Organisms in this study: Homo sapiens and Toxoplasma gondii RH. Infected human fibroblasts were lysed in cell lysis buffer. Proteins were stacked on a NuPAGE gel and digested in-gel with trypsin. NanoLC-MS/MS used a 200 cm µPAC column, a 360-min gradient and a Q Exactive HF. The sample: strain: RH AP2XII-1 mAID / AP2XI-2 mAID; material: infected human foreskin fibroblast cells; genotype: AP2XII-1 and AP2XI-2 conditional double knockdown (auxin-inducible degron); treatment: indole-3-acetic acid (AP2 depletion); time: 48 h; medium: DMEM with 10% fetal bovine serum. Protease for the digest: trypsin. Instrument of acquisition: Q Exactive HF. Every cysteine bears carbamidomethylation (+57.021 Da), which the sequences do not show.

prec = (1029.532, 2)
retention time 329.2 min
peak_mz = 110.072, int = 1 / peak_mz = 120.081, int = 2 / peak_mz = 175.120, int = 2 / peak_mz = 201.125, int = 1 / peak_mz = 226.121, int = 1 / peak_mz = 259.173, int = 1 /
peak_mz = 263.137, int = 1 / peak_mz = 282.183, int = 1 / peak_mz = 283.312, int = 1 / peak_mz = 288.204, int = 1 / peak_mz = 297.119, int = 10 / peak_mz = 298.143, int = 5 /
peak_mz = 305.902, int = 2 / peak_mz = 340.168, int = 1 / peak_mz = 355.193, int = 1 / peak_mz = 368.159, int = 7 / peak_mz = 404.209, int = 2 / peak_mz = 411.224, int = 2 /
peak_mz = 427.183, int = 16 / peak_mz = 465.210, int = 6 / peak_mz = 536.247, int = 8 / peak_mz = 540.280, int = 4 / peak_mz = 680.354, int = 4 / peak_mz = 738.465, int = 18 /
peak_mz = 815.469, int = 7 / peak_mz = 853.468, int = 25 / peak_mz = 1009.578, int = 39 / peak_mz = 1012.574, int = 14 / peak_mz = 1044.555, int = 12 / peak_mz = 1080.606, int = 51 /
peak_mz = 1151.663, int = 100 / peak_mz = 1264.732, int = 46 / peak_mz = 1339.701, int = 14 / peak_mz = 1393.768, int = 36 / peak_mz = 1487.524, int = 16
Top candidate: [Gln->pyro-Glu]-QANAPAEEIAAGVDTLVHLR (0.90)
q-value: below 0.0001 | Protein: glycine--tRNA ligase (BN1205_077460, B9QBW5) | Residues: 96-115 | Organism: Toxoplasma gondii | Observed mass: 2057.049 Da
Assigned peaks: immonium H at 110.072; y1 at 175.120; y2 at 288.204; b3 at 297.119; b4 at 368.159; int. PAEE at 427.183; b5 at 465.210; b6 at 536.247; y6 at 738.465; y9 at 1009.578; y10 at 1080.606; y11 at 1151.663; y12 at 1264.732; y13 at 1393.768